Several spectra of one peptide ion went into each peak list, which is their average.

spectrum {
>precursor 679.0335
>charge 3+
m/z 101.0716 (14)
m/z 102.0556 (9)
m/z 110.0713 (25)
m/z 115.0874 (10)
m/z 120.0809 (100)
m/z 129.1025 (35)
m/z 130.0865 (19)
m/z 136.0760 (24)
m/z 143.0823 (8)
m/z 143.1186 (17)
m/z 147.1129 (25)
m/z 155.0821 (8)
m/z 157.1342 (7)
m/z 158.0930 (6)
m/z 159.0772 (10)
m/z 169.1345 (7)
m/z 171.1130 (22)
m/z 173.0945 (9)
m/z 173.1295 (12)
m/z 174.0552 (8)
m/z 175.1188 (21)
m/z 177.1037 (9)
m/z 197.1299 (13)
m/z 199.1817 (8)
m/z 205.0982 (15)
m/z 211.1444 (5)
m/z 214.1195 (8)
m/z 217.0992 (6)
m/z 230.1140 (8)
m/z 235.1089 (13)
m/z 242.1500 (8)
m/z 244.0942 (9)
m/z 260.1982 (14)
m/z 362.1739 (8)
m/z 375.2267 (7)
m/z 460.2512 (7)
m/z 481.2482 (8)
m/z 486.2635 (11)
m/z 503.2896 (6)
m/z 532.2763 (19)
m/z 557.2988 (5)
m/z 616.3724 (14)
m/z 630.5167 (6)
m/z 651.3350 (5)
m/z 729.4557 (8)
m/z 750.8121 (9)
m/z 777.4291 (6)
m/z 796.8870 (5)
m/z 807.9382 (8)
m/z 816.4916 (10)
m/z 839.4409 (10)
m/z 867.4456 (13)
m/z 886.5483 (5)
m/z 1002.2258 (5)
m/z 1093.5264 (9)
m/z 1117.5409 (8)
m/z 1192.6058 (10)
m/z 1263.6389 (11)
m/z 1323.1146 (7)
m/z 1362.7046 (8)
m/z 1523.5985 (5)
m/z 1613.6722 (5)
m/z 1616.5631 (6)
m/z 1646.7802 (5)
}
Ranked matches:
1) VAFN(deam)FVQQGNLSLLQDIK (50%)
2) VAFNFVQQGN(deam)LSLLQDIK (40%)
Too few site-determining ions to place the modification firmly.
Ions assigned, taking the likeliest candidate: Q immonium at 101.07; F immonium at 120.08; y1-H2O+ at 129.10; y1-NH3+ at 130.09; a2+ at 143.12; y1+ at 147.11; b2+ at 171.11; y2+ at 260.20; int(N(deam)FV) at 362.17; y3+ at 375.23; y4-NH3+ at 486.26; y4+ at 503.29; y5+ at 616.37; y6+ at 729.46; y7+ at 816.49

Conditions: Organism(s): Escherichia coli. Method used for fragmentation: HCD.